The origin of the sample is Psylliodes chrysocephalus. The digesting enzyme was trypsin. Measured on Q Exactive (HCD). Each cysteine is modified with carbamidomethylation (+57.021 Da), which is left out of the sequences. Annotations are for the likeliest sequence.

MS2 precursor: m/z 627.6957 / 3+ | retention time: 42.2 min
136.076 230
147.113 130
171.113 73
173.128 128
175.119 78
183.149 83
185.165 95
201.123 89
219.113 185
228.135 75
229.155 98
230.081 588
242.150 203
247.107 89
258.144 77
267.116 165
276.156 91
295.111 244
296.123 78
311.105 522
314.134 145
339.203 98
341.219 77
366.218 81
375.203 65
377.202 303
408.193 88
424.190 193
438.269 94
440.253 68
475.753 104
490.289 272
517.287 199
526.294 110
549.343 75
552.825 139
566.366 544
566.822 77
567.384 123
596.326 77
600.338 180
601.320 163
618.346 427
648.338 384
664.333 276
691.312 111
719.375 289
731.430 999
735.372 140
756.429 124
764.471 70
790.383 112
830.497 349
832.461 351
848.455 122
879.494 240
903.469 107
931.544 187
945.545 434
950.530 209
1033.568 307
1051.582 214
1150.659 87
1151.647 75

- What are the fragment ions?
  y1 (147.113); y2 (276.156); y3 (377.202); y4 (490.289); y5 (618.346); y6 (731.430); y6++ (366.218); y7 (830.497); y8 (931.544); b5 (566.366); b7 (764.471); b8 (879.494); b8++ (440.253); b9 (950.530); b10 (1051.582); b10++ (526.294); b11 (1150.659); y2-H2O (258.144); y5-H2O (600.338); y5-NH3 (601.320); b5-NH3 (549.343); b10-H2O (1033.568); b10-H2O++ (517.287); b11-H2O++ (566.822); int(TV-CO) (173.128); int(TV) (201.123); int(QV) (228.135); int(IQ) (242.150); int(PTD-H2O) (296.123); int(PTD) (314.134); int(PIQ) (339.203); int(IQV) (341.219); int(PIQV) (438.269)

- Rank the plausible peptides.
  KPIQVPTDATVIQITEK, 0.99
Further peaks fit a co-eluting peptide: YM[+15.9949]ILAPATMTK (2+, m/z 628.32): b2 (311.105); b3 (424.190); y6 (648.338); y7 (719.375); y8 (832.461); y9 (945.545)